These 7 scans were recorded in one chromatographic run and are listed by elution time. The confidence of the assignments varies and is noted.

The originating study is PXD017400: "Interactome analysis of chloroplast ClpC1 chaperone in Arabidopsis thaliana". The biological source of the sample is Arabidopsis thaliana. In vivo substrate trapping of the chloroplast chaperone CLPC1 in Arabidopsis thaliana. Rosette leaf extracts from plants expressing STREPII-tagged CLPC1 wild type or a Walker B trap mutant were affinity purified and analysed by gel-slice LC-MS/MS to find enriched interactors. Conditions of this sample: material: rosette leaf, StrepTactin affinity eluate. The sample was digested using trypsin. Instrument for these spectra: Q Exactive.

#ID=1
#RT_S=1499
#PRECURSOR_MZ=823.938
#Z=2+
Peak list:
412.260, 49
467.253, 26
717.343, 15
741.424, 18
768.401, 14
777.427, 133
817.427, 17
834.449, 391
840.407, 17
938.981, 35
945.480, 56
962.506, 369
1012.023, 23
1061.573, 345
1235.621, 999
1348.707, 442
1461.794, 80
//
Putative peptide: NALIC(pam)VQGPGYITAR
Conf.: probable, 90%
Formula: C72H119N21O21S
Peaks accounted for: 777.427 y7, 834.449 y8, 962.506 y9, 1061.573 y10, 1235.621 y11, 1348.707 y12, 1461.794 y13, 412.260 b4, 817.427 y8-NH3, 945.480 y9-NH3

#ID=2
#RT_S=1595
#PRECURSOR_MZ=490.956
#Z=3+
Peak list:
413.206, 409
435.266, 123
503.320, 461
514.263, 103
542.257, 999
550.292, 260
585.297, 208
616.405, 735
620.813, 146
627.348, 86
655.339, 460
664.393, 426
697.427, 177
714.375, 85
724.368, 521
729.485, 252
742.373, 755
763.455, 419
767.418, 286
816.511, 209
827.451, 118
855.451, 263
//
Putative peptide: (fo)-RLDELSIIDLKK
Conf.: probable, 85%
Alternative assignments: another sequence or form (outside chance, 15%)
Formula: C65H115N17O21
Peaks accounted for: 503.320 y4, 616.405 y5, 729.485 y6, 816.511 y7, 413.206 b3, 542.257 b4, 655.339 b5, 742.373 b6, 855.451 b7, 724.368 b6-H2O, 514.263 a4, 627.348 a5, 714.375 a6

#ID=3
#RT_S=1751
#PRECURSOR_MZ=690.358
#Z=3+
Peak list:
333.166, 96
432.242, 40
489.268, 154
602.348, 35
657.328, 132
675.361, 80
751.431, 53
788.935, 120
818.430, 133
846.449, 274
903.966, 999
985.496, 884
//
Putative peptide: VYDDEVRKFVESLGVE(cam)K
Conf.: uncertain, 55%
Alternative assignments: VYDDEVRKFVESLGVEK(cam) (outside chance, 15%); another sequence or form (outside chance, 30%)
The peaks do not settle the modification site.
Peaks accounted for for the leading candidate: 432.242 y3, 489.268 y4, 602.348 y5, 818.430 y7, 788.935 y13++, 846.449 y14++, 903.966 y15++, 985.496 y16++, 657.328 y16+++

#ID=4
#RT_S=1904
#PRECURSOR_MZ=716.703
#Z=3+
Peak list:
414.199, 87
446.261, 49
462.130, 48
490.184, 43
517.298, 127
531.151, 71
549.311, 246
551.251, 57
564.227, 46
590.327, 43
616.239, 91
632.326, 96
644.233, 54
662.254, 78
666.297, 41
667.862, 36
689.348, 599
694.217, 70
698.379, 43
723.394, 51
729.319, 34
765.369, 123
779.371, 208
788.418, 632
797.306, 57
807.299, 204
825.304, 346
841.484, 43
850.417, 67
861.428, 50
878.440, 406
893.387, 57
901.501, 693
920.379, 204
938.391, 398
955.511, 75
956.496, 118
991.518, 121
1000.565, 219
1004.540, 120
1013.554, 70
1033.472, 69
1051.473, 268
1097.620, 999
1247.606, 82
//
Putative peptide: no peptide assigned

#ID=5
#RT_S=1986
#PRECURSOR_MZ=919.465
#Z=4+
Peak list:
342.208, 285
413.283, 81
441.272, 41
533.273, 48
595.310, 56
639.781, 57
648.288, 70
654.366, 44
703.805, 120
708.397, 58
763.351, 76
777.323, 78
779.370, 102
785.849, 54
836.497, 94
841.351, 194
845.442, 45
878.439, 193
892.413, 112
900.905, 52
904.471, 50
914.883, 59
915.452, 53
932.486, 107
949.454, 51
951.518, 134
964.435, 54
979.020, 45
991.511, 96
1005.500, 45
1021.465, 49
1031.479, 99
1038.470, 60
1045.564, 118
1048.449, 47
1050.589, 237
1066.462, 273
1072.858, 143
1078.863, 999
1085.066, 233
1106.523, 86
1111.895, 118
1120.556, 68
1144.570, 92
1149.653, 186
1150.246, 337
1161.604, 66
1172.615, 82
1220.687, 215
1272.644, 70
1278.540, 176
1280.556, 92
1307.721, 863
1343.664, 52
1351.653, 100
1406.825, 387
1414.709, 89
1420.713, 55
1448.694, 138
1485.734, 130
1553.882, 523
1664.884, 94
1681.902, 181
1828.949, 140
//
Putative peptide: LLDVPLQGHTE(me)EC(cam)PDQFQFVSAVVDKLGYEVK
Conf.: uncertain, 45%
Alternative assignments: LLDVPLQGHTEE(me)C(cam)PDQFQFVSAVVDKLGYEVK (uncertain, 45%); another sequence or form (outside chance, 10%)
The peaks do not settle the modification site.
Peaks accounted for for the leading candidate: 595.310 y5, 708.397 y6, 951.518 y8, 1050.589 y9, 1149.653 y10, 1220.687 y11, 1307.721 y12, 654.366 y12++, 1553.882 y14, 1681.902 y15, 979.020 y17++, 1085.066 y19++, 1351.653 y23++, 1448.694 y25++, 1078.863 y28+++, 1111.895 y29+++, 1150.246 y30+++, 342.208 b3, 441.272 b4, 836.497 b8, 1664.884 y15-NH3

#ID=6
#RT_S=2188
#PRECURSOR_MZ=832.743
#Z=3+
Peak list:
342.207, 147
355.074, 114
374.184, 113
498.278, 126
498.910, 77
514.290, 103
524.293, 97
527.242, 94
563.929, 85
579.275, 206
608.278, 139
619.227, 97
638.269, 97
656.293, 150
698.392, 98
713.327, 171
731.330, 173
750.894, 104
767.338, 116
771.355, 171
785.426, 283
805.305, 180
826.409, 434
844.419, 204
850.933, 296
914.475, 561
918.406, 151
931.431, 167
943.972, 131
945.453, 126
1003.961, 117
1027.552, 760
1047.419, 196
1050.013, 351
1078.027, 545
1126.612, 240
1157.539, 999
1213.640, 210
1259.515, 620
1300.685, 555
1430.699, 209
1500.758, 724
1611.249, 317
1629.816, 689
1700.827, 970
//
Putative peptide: DILLEYVQNVKPEFMEMFVK, carrying an aluminium ion in place of three protons (+23.958 Da) at an undetermined site
Conf.: uncertain, 40%
Alternative assignments: another sequence or form (uncertain, 60%)
Peaks accounted for: 524.293 y4, 931.431 y7, 1157.539 y9, 579.275 y9++, 1078.027 y17++, 342.207 b3, 608.278 b5, 771.355 b6, 767.338 y6-NH3

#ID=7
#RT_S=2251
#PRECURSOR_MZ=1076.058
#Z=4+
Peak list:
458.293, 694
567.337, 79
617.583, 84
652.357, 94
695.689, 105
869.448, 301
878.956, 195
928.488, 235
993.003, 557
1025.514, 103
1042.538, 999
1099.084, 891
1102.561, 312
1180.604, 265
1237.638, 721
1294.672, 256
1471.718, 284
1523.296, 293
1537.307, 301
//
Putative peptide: RAQEAVVN(deam)GRPFSETLVEVLYNINEQLQTDDVDVPLTK
Conf.: probable, 90%
Formula: C188H302N50O65
Peaks accounted for: 458.293 y4, 1102.561 y10, 869.448 b8, 878.956 b16++, 928.488 b17++, 993.003 b18++, 1042.538 b19++, 1099.084 b20++, 1180.604 b21++, 1237.638 b22++